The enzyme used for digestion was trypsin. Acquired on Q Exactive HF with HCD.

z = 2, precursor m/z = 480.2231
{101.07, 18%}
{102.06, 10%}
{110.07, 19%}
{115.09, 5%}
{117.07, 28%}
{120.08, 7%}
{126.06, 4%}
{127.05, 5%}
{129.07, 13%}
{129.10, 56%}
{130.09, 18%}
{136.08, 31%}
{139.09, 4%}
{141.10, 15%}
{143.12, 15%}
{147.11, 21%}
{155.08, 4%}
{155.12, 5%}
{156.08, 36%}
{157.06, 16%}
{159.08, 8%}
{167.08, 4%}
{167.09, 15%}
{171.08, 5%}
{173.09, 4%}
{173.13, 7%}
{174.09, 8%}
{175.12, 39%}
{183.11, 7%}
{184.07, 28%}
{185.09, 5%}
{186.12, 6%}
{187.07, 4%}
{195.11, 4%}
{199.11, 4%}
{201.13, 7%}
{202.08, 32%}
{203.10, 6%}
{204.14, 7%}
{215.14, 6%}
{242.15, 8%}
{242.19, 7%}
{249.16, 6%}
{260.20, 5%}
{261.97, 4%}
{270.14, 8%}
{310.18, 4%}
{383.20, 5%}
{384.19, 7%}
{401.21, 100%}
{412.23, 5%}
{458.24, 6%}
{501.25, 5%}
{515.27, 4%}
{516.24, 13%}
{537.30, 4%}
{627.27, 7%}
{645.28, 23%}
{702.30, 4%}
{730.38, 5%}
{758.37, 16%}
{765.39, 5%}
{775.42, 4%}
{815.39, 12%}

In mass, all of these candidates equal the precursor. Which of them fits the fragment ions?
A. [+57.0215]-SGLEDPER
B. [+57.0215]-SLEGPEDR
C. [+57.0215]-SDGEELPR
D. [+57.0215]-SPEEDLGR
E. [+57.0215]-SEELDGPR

Chosen: A ([+57.0215]-SGLEDPER). Count the b and y ions that match: 7 for A, 4 for B, 2 for C, 2 for D and 2 for E.

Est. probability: 0.90
Peaks accounted for: 175.12 is y1, 401.21 is y3, 516.24 is y4, 645.28 is y5, 758.37 is y6, 815.39 is y7, 202.08 is b2, 383.20 is y3-H2O, 384.19 is y3-NH3, 627.27 is y5-H2O, 184.07 is b2-H2O, 117.07 is a1, 174.09 is a2, 102.06 is Imm-E